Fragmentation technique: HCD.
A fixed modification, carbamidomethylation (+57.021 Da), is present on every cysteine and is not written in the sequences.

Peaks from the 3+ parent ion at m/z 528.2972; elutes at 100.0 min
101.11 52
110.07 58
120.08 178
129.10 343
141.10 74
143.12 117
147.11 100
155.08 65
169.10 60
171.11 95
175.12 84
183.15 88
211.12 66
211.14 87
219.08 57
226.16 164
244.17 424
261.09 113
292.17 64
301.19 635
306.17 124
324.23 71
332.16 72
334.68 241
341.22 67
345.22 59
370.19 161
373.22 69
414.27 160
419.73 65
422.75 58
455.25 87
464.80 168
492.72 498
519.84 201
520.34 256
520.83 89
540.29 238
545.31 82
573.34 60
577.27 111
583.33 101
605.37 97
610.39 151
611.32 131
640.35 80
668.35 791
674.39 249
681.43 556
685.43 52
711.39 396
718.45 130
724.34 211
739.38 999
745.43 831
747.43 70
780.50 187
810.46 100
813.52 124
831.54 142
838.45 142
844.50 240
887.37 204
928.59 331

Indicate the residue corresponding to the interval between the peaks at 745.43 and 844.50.
Observed difference: 99.07. Matching residue: valine (V). Residue mass: 99.07.

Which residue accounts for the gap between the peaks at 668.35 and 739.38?
Here the gap is 71.03, a match for alanine (A) with its residue mass of 71.04.

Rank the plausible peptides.
ARPTGGAGAVAM[+15.9949]LIGPK (confidence 0.99)

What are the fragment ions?
101.11  imm. K
129.10  y1-H2O
143.12  internal AV-CO
147.11  y1
155.08  internal GP
171.11  internal AV
211.12  b2-NH3
219.08  internal AM[+15.9949]
226.16  y2-H2O
244.17  y2
301.19  y3
306.17  b7(2+)
332.16  internal AM[+15.9949]L
334.68  b8(2+)
341.22  y7-CH4SO(2+)
370.19  b9(2+)
373.22  y7(2+)
414.27  y4
419.73  b10(2+)
422.75  y8(2+)
455.25  b11(2+)
540.29  b6
610.39  y6-CH4SO
640.35  a8
668.35  b8
674.39  y6
681.43  y7-CH4SO
711.39  a9
739.38  b9
745.43  y7
780.50  y8-CH4SO
810.46  a10
838.45  b10
844.50  y8

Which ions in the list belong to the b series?
b6, b7, b8, b9, b10 and b11.

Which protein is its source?
Hydroxymethylglutaryl-CoA synthase, mitochondrial (HMGCS2, P54868), residues 205 to 221.

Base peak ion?
The peak at m/z 739.38 comes from b9, that is, the first 9 residues (ARPTGGAGA), charge 1+.